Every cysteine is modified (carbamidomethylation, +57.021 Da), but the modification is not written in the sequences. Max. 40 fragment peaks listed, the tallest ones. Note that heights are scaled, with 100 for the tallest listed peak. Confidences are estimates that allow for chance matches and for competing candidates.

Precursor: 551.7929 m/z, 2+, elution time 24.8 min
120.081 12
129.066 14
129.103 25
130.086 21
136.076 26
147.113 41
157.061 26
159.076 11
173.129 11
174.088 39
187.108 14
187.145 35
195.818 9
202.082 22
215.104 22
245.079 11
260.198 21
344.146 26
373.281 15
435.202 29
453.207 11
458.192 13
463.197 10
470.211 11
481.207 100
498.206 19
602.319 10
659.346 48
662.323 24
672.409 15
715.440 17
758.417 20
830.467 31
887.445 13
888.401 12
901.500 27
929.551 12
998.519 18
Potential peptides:
1) NSADNIDIIK	firm
Modifications: none
Elemental formula: C46H79N13O18
Monoisotopic mass: 1101.5666 Da
Mass error: +4.2 ppm
Explained intensity: 32%
Cleavages seen: 6 of 9
Neutral mass: 1101.571 Da
Residues the ladder does not order: N1-S2, N5-D7
Peak assignments: {"147.113": "y1", "174.088": "a2", "830.467": "y7", "901.500": "y8", "129.103": "y1-H2O", "202.082": "b2", "130.086": "y1-NH3", "260.198": "y2", "715.440": "y6", "373.281": "y3", "458.192": "internal DNID"}

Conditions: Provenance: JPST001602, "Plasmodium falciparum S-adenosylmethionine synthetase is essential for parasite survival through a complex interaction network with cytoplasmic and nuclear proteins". Recorded for this sample: organism: Plasmodium falciparum; strain: NF54; extract: streptavidin pull-down of biotinylated proteins; method: nanoLC-MS/MS Orbitrap Exploris 480 DDA positive mode. The sample was digested using trypsin. Which fragmentation method? HCD.